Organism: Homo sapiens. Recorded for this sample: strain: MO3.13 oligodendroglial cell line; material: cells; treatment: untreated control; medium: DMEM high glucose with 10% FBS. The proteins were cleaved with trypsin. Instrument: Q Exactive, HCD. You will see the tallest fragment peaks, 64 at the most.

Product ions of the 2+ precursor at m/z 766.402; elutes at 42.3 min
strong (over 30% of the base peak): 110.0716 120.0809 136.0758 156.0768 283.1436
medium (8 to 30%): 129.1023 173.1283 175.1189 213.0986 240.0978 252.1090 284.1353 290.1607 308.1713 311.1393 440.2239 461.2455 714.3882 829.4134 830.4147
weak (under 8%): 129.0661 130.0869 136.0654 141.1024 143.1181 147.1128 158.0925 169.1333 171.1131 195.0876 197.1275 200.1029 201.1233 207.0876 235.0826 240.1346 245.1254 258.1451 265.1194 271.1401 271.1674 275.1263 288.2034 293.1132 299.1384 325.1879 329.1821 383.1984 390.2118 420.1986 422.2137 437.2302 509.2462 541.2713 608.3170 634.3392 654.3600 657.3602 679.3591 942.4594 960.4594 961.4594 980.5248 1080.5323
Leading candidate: AVHNSVAAQLTGVAGH
Confidence in the match: 0.99
PTMs: none; Formula: C65H106N22O21; Theoretical neutral mass: 1530.7903 Da; Intensity explained: 43%; Bond coverage: 13 of 15; Protein match: Zinc finger CCHC domain-containing protein 3 (ZCCHC3, Q9NUD5); Observed mass: 1530.789 Da
Identified fragments: 110.0716 -> imm H; 156.0768 -> y1; 213.0986 -> y2; 308.1713 -> b3; 290.1607 -> b3-H2O; 284.1353 -> y3; 440.2239 -> y5; 195.0876 -> y2-H2O; 143.1181 -> a2; 509.2462 -> b5; 541.2713 -> y6; 258.1451 -> int(SVA); 608.3170 -> b6; 422.2137 -> b4; 271.1401 -> int(AAQ); 329.1821 -> int(SVAA); 679.3591 -> b7; 383.1984 -> y4; 654.3600 -> y7; 240.1346 -> int(SVA-H2O); 171.1131 -> b2